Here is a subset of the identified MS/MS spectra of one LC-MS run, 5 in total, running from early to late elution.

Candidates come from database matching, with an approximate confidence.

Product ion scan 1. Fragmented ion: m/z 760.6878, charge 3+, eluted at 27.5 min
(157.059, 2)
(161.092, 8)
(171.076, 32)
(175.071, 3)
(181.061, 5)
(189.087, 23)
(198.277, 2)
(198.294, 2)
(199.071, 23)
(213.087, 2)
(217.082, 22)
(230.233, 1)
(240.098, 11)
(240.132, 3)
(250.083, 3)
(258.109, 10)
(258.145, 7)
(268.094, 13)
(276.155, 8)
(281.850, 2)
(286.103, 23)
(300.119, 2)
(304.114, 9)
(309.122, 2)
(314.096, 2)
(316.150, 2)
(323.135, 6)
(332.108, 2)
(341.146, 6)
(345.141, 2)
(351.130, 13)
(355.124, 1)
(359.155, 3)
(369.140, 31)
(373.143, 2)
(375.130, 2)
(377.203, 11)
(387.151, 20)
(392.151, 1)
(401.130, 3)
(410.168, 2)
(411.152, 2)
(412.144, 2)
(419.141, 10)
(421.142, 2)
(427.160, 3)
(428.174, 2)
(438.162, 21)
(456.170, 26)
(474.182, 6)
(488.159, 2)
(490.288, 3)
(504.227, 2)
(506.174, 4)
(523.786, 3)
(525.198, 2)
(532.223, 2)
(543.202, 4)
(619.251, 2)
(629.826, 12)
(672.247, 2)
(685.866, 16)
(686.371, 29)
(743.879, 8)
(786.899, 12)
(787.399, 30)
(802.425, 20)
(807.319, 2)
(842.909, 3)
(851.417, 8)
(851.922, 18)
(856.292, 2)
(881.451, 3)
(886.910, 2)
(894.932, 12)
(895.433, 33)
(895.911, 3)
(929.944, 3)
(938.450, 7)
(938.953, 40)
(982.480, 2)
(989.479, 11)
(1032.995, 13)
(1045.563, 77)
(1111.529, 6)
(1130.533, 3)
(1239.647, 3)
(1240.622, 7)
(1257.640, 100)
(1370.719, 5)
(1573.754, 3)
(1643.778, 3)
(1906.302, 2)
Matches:
1. ESSTSSESDLPDSRPGASLTEK | very high
Bond coverage: 13 of 21
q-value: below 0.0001
Protein match: Uncharacterized protein (SMACR_07973, A0A8S8ZSN2)
Residues: 174-195
Ions assigned: 1257.640 [y12] | 1045.563 [y10] | 286.103 [b3-18] | 199.071 [b2-18] | 189.087 [a2] | 217.082 [b2] | 387.151 [b4-18] | 802.425 [y8] | 685.866 [y13^2] | 894.932 [y17^2] | 786.899 [y15^2] | 377.203 [y3] | 419.141 [internal SESD] | 304.114 [b3] | 851.417 [y16^2] | 276.155 [y2] | 258.145 [y2-18] | 938.450 [y18^2] | 1240.622 [y12-17] | 474.182 [b5-18] | 1370.719 [y13] | 842.909 [y16-17^2] | 929.944 [y18-17^2] | 490.288 [y4] | 175.071 [internal SS] | 157.059 [internal SS-18] | 314.096 [internal ESD-18] | 300.119 [internal PDS] | 213.087 [internal PD] | 332.108 [internal ESD] | 316.150 [internal SDL]

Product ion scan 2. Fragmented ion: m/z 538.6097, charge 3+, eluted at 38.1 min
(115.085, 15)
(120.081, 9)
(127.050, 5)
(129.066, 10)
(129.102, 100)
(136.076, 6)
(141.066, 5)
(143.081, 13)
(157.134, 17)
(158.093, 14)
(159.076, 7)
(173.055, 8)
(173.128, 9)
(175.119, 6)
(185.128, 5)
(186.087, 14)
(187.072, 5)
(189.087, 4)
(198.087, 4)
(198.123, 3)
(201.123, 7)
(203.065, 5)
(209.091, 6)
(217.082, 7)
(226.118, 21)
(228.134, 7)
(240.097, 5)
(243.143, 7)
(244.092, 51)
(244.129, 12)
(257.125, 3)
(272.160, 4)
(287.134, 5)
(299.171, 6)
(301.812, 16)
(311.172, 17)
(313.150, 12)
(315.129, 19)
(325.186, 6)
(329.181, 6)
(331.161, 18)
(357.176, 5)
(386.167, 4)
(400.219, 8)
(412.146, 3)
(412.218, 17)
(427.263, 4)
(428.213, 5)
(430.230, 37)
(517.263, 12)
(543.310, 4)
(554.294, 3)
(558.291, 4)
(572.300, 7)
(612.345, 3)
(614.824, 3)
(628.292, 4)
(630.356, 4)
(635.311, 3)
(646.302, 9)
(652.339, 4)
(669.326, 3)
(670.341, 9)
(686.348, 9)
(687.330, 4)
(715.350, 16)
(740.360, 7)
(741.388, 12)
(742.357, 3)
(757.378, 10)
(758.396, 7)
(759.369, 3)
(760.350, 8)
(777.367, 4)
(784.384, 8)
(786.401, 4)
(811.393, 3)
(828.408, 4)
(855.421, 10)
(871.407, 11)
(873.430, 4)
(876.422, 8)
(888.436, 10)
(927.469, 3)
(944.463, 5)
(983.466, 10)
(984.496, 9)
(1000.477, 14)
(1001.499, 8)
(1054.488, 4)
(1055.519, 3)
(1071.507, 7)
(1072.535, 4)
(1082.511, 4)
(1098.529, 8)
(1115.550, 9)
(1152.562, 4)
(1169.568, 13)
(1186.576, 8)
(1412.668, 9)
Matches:
1. LANGELGAEENLNAAK | high
Bond coverage: 5 of 15
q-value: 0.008
Protein match: Filamentation protein (SMACR_00146, A0A8S8ZG80)
Residues: 466-481
Ions assigned: 129.102 [y1-18] | 157.134 [a2] | 715.350 [y14^2] | 741.388 [y7-18] | 871.407 [y8-17] | 888.436 [y8] | 855.421 [b9] | 1412.668 [y14-17] | 201.123 [y2-17] | 299.171 [b3] | 185.128 [b2] | 272.160 [y3-17] | 630.356 [y6] | 742.357 [y15-17^2]

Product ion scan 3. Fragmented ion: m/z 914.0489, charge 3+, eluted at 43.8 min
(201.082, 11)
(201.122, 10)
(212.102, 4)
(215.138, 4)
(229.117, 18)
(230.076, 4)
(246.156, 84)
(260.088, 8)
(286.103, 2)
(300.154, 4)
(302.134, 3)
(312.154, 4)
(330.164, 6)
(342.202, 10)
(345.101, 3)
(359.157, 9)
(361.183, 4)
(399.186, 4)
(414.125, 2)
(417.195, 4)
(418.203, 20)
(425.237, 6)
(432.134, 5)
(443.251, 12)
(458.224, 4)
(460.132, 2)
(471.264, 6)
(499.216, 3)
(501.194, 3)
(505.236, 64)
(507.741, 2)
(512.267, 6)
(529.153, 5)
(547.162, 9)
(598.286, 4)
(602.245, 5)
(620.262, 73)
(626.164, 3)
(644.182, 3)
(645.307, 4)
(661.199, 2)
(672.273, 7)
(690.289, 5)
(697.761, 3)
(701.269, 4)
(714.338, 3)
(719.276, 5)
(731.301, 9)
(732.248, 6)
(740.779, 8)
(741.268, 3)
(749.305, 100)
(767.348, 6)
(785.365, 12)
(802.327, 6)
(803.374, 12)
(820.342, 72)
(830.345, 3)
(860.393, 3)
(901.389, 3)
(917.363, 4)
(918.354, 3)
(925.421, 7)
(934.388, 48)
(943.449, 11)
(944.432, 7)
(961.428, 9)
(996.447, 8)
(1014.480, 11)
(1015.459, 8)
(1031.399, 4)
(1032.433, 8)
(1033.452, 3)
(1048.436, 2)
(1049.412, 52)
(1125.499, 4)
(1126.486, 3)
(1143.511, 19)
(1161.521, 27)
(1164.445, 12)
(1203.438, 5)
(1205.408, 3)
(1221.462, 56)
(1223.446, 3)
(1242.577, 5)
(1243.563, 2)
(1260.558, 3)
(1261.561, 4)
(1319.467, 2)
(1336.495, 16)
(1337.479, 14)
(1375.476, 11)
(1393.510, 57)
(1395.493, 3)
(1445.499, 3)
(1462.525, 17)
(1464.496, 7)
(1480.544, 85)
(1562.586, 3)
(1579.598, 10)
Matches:
1. LDLTSDSAGTAEVSGDGDDNAEDSGDAR | very high
Bond coverage: 21 of 27
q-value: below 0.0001
Protein match: Vacuolar protein sorting-associated protein 21 (SMACR_02172, A0A8S8ZRD8)
Residues: 127-154
Ions assigned: 749.305 [y7] | 1480.544 [y15] | 246.156 [y2] | 620.262 [y6] | 820.342 [y8] | 505.236 [y5] | 1393.510 [y14] | 1221.462 [y12] | 1049.412 [y10] | 934.388 [y9] | 1161.521 [b12] | 418.203 [y4] | 1143.511 [b12-18] | 229.117 [b2] | 1462.525 [y15-18] | 1336.495 [y13] | 443.251 [b4] | 1164.445 [y11] | 785.365 [b8-18] | 803.374 [b8] | 1014.480 [b11-18] | 943.449 [b10-18] | 1579.598 [y16] | 201.122 [a2] | 342.202 [b3] | 731.301 [y7-18] | 359.157 [internal GTAE] | 260.088 [internal SGD] | 740.779 [y15^2] | 425.237 [b4-18] | 330.164 [internal DLT] | 802.327 [y8-18] | 512.267 [b5-18] | 1242.577 [b13-18] | 602.245 [y6-18] | 1203.438 [y12-18] | 645.307 [b6] | 1031.399 [y10-18] | 417.195 [internal DLTS] | 300.154 [internal AEV] | 312.154 [internal DLT-18] | 917.363 [y9-17] | 361.183 [y3] | 215.138 [internal LT] | 230.076 [internal DN] | 714.338 [b7-18] | 345.101 [internal DDN] | 1562.586 [y16-17] | 860.393 [b9] | 302.134 [internal TAE] | 1319.467 [y13-17]

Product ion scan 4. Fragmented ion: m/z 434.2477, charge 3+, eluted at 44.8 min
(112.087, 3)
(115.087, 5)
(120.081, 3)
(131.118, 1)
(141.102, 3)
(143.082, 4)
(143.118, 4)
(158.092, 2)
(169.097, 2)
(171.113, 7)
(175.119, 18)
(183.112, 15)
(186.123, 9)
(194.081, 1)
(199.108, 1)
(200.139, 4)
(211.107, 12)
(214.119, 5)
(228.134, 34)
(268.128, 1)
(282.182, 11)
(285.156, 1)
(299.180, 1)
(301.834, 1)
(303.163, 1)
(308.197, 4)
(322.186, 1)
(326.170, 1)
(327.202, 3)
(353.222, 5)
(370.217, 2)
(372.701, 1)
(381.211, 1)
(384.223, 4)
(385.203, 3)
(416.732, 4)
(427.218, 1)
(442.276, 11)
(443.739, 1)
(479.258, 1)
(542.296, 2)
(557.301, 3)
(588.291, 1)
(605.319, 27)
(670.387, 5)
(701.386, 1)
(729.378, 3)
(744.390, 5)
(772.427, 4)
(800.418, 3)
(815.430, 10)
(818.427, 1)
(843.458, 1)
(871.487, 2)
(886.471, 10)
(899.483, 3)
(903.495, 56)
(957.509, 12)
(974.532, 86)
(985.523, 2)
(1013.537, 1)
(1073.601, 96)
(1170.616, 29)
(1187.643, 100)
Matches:
1. LNVAAARPWFR | very high
Bond coverage: 9 of 10
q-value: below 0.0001
Protein match: GTP-binding protein (SMACR_03175, A0A8S9A3C1)
Residues: 373-383
Ions assigned: 1187.643 [y10] | 1073.601 [y9] | 974.532 [y8] | 903.495 [y7] | 228.134 [b2] | 1170.616 [y10-17] | 605.319 [y4] | 175.119 [y1] | 211.107 [b2-17] | 957.509 [y8-17] | 886.471 [y7-17] | 815.430 [y6-17] | 186.123 [internal NV-28] | 171.113 [internal VA] | 214.119 [internal NV] | 744.390 [y5-17] | 115.087 [internal AA-28] | 200.139 [a2] | 416.732 [y6^2] | 143.118 [internal VA-28] | 143.082 [internal AA] | 327.202 [b3] | 112.087 [R-17 immonium] | 120.081 [F immonium] | 158.092 [y1-17] | 370.217 [internal AAAR] | 303.163 [y4^2] | 479.258 [y8-17^2] | 322.186 [y2] | 299.180 [internal AAR] | 588.291 [y4-17] | 285.156 [internal NVA] | 443.739 [y7-17^2] | 381.211 [y5^2] | 372.701 [y5-17^2]

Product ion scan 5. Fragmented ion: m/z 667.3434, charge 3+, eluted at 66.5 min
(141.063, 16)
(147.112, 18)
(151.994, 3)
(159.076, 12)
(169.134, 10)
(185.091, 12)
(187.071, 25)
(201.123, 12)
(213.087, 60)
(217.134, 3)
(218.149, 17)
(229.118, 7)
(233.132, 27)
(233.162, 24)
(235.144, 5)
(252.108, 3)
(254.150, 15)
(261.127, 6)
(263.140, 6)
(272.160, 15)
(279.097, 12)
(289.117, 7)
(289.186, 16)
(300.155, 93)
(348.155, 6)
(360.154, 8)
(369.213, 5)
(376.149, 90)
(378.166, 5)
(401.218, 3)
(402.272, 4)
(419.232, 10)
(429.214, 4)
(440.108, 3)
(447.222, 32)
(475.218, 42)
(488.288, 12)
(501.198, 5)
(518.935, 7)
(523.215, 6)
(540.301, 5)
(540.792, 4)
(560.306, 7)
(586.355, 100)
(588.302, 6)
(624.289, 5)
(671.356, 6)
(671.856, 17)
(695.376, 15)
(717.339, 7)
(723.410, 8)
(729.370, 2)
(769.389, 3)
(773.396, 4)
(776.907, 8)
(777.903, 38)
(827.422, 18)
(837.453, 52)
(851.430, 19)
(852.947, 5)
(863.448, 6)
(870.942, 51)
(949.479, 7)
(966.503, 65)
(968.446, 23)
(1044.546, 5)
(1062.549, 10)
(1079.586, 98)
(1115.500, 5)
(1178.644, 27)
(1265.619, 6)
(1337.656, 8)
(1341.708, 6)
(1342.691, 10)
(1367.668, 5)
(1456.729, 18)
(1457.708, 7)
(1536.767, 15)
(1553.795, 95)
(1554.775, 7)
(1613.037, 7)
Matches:
1. ADIFPDYVLENHPSLAAK | very high
Bond coverage: 15 of 17
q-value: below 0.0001
Protein match: NmrA-like domain-containing protein (SMACR_07463, A0A8S8ZD97)
Residues: 159-176
Ions assigned: 586.355 [y6] | 1079.586 [y10] | 1553.795 [y14] | 300.155 [b3] | 376.149 [internal PDY] | 966.503 [y9] | 213.087 [internal PD] | 837.453 [y8] | 475.218 [internal PDYV] | 447.222 [b4] | 1178.644 [y11] | 187.071 [b2] | 147.112 [y1] | 1456.729 [y13] | 218.149 [y2] | 289.186 [y3] | 1536.767 [y14-17] | 272.160 [a3] | 185.091 [internal PS] | 159.076 [a2] | 201.123 [y2-17] | 279.097 [internal DY] | 419.232 [y8^2] | 1062.549 [y10-17] | 360.154 [internal FPD] | 723.410 [y7] | 717.339 [internal PDYVLE] | 949.479 [y9-17] | 229.118 [internal DI] | 523.215 [internal FPDY] | 671.356 [y12^2] | 588.302 [internal PDYVL] | 263.140 [internal YV] | 1341.708 [y12] | 540.301 [y10^2] | 369.213 [internal PSLA] | 378.166 [internal DYV] | 235.144 [internal YV-28] | 429.214 [b4-18] | 402.272 [y4] | 252.108 [internal NH]

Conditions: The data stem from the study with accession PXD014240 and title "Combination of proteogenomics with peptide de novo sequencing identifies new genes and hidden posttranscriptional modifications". Sample: Sordaria macrospora. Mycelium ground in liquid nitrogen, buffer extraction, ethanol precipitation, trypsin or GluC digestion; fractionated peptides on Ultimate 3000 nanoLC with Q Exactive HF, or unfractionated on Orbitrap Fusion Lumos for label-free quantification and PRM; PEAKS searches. Experimental condition: strain: R19027 (wild type); genotype: wild type; genome: PRJNA391581; material: mycelium; time: 7 days; medium: BMM liquid medium; method: trypsin digestion, pH 8. Digestion: trypsin.